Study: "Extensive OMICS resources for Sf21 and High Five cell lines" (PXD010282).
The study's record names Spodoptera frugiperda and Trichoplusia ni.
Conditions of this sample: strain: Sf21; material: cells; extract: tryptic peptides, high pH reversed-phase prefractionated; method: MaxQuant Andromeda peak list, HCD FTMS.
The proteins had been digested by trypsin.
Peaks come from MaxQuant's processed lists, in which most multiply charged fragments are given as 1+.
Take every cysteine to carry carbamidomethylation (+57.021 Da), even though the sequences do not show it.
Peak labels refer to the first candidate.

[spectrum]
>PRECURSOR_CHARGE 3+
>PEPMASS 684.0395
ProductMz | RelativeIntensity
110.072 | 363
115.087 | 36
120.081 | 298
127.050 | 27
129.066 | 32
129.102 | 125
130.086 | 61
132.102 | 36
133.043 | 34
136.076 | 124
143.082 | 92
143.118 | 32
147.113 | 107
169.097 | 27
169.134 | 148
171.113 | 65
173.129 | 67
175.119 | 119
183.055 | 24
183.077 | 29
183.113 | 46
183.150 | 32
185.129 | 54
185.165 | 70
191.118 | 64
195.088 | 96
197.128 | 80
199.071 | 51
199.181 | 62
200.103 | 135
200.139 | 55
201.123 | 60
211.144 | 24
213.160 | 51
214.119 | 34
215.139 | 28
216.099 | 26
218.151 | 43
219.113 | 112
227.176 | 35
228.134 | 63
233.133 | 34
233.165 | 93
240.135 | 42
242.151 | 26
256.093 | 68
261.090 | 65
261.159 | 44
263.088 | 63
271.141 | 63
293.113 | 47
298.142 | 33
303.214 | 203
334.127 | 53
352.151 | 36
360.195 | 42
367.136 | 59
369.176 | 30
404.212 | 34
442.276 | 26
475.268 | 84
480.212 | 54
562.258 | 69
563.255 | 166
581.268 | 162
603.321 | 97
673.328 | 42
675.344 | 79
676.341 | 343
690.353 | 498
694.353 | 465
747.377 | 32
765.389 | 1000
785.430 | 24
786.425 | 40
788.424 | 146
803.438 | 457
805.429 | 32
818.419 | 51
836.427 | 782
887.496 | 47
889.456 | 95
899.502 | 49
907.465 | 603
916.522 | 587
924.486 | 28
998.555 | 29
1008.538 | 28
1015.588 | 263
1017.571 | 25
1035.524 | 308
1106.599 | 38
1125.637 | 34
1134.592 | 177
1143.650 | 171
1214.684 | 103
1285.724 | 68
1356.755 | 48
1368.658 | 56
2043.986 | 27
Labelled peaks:
110.072  imm H
115.087  internal AA-CO
129.102  y1-H2O
130.086  y1-NH3
143.082  internal AA
147.113  y1
173.129  internal LS-CO
183.113  internal LS-H2O
185.129  internal LA
185.165  internal VL-CO
195.088  b2
197.128  internal LT-H2O
199.181  internal LL-CO
200.103  internal AQ
200.139  internal QV-CO
201.123  internal LS
213.160  internal VL
214.119  internal AAA
215.139  internal LT
216.099  internal SQ
227.176  internal LL
228.134  internal QV
271.141  internal AAQ
303.214  y2
367.136  b4
475.268  y4
563.255  b6-H2O
581.268  b6
603.321  y5
673.328  y6-NH3
676.341  b7-H2O
690.353  y6
694.353  b7
747.377  b8-H2O
765.389  b8
785.430  y7-H2O
788.424  b16^2
803.438  y7
818.419  b9-H2O
836.427  b9
889.456  b10-H2O
899.502  y8-NH3
907.465  b10
916.522  y8
998.555  y9-NH3
1015.588  y9
1035.524  b11
1106.599  a12
1125.637  y10-H2O
1134.592  b12
1143.650  y10
1214.684  y11
1285.724  y12
1356.755  y13
Candidate peptides:
#1 HGGDLTLAAAQVLLSQGDRK: 0.99
Mods: none | Formula: C87H148N28O29 | Error: -0.0 ppm | Backbone bonds with an ion: 15 of 19 | Neutral mass: 2049.097 Da | Stretches of unproven order: H1-G2, G3-D4, L5-T6, G17-D18